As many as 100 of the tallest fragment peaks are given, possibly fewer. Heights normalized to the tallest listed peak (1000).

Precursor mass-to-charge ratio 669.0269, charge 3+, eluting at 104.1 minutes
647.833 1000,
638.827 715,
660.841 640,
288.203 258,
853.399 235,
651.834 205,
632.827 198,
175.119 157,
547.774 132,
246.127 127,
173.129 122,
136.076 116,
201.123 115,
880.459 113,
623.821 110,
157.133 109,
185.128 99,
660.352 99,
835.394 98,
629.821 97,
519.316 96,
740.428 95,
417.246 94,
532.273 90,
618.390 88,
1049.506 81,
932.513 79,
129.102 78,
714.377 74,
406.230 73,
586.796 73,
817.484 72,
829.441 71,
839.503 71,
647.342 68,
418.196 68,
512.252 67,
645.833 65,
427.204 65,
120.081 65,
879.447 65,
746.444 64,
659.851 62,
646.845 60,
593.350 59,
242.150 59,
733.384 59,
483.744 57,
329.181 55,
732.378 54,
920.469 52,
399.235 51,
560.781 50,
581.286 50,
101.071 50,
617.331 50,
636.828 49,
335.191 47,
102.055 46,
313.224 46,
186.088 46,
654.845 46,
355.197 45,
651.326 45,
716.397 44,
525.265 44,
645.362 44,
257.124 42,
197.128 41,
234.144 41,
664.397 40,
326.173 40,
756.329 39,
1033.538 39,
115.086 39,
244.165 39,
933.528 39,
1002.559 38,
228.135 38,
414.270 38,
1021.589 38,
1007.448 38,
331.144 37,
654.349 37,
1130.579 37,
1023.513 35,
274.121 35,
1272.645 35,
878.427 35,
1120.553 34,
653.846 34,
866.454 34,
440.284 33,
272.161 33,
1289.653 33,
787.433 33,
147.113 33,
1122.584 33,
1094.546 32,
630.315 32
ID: LAGVEFVAANTDAQVLATSK, probability 90%
PTMs: none
Formula: C88H145N23O30
Calculated monoisotopic mass: 2004.0528 Da
Cleavages seen: 15 of 19
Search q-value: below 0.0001
Order taken from the database: L1-A2, V4-F6, A9-N10
Annotated peaks: y1 = 147.113 | y2 = 234.144 | y3 = 335.191 | y4 = 406.230 | y5 = 519.316 | y6 = 618.390 | y7 = 746.444 | y8 = 817.484 | y9 = 932.513 | y10 = 1033.538 | y13 = 1289.653 | b2 = 185.128 | b3 = 242.150 | b6 = 617.331 | b7 = 716.397 | b8 = 787.433 | y1-H2O = 129.102 | y11-NH3 = 1130.579 | y13-NH3 = 1272.645 | y13-NH3++ = 636.828 | a2 = 157.133 | imm Q = 101.071 | imm E = 102.055 | imm F = 120.081

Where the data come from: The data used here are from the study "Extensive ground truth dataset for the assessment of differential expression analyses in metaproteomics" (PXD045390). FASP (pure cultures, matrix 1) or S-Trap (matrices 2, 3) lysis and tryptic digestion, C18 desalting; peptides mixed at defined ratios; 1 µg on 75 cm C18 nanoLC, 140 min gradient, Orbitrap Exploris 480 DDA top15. Enzyme: trypsin. MS2 spectra: HCD, acquired on Orbitrap Exploris 480.